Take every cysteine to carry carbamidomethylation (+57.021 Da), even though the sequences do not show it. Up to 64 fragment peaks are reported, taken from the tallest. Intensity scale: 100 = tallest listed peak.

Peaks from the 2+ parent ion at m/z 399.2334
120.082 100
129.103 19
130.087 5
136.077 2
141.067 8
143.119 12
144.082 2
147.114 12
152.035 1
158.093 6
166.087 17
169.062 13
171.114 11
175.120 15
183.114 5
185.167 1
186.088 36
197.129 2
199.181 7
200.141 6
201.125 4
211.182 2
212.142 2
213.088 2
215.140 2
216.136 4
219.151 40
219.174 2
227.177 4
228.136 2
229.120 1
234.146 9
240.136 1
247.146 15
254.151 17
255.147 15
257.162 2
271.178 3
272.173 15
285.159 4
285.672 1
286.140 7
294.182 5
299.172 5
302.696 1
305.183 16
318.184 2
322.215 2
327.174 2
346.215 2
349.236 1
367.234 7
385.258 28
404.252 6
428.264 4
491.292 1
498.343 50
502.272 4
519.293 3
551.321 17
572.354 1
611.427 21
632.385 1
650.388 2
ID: FVFVASK
Probability: 99%
Not ruled out: none
PTMs: none
Formula: C40H60N8O9
Calculated monoisotopic mass: 796.4483 Da
Precursor mass error: +4.9 ppm
Share of listed intensity explained: 41%
Backbone bonds with an ion: 6 of 6
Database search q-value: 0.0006
Observed mass: 796.452 Da
Residues the ladder does not order: none
Peak assignments: imm F (120.082), y1-H2O (129.103), y1-NH3 (130.087), y1 (147.114), y2-H2O (216.136), a2 (219.151), y2 (234.146), b2 (247.146), y3 (305.183), int FVA (318.184), int VFV (346.215), y4 (404.252), y5 (551.321), y6-H2O (632.385), y6 (650.388)

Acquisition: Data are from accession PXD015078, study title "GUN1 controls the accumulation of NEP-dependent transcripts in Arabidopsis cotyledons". The sample was taken from Arabidopsis thaliana. enzyme=trypsin. Instrument = Q Exactive.